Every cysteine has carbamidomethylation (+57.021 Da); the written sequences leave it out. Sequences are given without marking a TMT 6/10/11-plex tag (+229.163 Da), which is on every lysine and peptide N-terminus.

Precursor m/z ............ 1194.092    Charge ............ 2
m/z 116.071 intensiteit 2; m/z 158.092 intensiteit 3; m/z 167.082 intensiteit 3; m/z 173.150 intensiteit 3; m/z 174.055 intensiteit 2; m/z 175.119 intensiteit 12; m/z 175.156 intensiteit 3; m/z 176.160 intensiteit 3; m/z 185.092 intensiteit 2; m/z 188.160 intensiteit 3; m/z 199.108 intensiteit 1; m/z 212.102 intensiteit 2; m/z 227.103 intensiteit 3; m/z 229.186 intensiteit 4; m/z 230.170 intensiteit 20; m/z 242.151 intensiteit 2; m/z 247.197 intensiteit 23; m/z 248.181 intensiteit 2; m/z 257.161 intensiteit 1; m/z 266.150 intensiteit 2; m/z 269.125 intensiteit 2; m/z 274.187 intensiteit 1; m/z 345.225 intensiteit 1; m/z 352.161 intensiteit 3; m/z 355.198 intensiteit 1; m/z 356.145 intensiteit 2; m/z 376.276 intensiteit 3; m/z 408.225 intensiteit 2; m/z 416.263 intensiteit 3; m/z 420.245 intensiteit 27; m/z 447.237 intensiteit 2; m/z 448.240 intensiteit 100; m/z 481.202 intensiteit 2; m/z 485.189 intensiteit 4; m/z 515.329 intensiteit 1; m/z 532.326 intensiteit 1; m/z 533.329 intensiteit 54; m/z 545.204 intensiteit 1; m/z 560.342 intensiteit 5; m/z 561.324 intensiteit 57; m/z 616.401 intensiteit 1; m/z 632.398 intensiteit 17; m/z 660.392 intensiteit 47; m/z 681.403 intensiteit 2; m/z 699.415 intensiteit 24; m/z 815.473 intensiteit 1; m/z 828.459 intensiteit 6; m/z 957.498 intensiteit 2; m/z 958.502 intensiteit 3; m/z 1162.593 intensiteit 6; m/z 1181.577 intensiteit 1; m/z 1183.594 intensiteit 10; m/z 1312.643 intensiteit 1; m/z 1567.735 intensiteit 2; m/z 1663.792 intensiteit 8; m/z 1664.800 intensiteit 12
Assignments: y1-NH3 = 158.092 | PS-H2O internal = 167.082 | y1 = 175.119 | PS internal = 185.092 | EP-CO internal = 199.108 | PGG internal = 212.102 | EP internal = 227.103 | intact tag = 230.170 | VAA internal = 242.151 | y2-NH3 = 257.161 | PGGG internal = 269.125 | y2 = 274.187 | y3 = 345.225 | PSVA internal = 355.198 | EPE internal = 356.145 | y4 = 416.263 | a1 = 420.245 | b1 = 448.240 | EPEE internal = 485.189 | y5 = 515.329 | a2 = 533.329 | PGGGM[+15.9949]E internal = 545.204 | b2 = 561.324 | a3 = 632.398 | b3 = 660.392 | y7-H2O = 681.403 | y7 = 699.415 | y8 = 828.459 | y9 = 957.498 | y9 isotope = 958.502 | y11 = 1183.594 | y12 = 1312.643 | y17-CH4SO = 1663.792 | y17-CH4SO isotope = 1664.800
Best candidate: W[+31.9898]IVPGGGM[+15.9949]EPEEEPSVAAVR
Confidence: 70%
Alternative assignments: W[+31.9898]IVP[+15.9949]GGGMEPEEEPSVAAVR [20%]
The doubt is over which residue is modified.

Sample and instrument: The sample originates from Mus musculus. Proteins were proteolysed with trypsin. Data were collected with HCD fragmentation on Q Exactive.